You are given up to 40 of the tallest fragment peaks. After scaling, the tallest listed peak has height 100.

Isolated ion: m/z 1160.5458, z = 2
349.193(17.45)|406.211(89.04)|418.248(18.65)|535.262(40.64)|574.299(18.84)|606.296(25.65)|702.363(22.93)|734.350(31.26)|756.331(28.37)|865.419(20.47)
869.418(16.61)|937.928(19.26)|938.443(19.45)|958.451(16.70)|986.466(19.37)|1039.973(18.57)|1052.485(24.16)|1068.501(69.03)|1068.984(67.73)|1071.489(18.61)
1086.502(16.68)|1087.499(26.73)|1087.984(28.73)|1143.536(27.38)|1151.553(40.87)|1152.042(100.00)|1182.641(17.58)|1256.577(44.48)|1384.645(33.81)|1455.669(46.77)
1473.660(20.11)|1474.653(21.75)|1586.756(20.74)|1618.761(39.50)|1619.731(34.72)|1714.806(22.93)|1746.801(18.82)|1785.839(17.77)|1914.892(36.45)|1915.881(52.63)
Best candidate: not identified

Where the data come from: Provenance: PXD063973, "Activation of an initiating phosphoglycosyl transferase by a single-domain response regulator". The origin of the sample is Myxococcus xanthus DK 1622. Conditions of this sample: strain: DK1622 background; material: cells. Peptides were generated by digestion with trypsin. Fragmentation: HCD; instrument: Orbitrap Exploris 480.